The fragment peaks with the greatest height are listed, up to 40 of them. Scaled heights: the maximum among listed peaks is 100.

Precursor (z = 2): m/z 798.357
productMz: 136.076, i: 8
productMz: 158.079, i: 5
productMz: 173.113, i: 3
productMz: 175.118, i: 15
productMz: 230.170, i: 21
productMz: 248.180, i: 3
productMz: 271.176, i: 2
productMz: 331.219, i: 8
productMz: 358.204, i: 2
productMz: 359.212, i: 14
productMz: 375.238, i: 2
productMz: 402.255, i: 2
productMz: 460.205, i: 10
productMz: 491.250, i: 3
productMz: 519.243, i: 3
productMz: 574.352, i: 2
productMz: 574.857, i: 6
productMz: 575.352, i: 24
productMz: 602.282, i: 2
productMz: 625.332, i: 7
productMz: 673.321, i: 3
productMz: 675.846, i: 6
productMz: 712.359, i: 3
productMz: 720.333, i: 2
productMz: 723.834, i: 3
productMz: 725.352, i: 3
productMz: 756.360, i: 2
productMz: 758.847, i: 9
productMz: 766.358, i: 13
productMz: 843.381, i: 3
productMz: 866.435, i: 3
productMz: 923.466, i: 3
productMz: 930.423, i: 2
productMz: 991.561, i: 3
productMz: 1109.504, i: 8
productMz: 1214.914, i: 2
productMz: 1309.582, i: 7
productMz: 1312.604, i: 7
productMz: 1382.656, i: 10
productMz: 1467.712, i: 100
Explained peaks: 136.08: immonium Y, 175.12: y1, 230.17: cleaved tag, 271.18: y2-NH3, 331.22: a1, 358.20: y3-NH3, 359.21: b1, 375.24: y3, 491.25: a2, 519.24: b2, 602.28: b3-CH4SO, 625.33: y5, 673.32: b4-CH4SO, 712.36: y6, 766.36: p-CH4SO++, 866.44: y8-CH4SO, 930.42: y8
Peptide: [TMT6plex]-EC[Carbamidomethyl]M[Oxidation]AM[Oxidation]SSYSLR, almost certain, 99%
PTMs: a TMT 6/10/11-plex tag on the N-terminus, carbamidomethylation on C2, oxidation on M3 and oxidation on M5
Elemental formula: C61[13C]4H107N16[15N]O23S3
Bonds covered: 7 of 10
Protein match: Aldehyde oxidase (AOX1, Q06278)
Protein's organism: Homo sapiens
Measured neutral mass: 1594.699 Da
Residues whose order the peaks leave open: A4-M5, S7-Y8, S9-L10

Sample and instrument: Species: Homo sapiens. Sample details: material: secretome (cell culture supernatant). enzyme=trypsin. Measured on Q Exactive.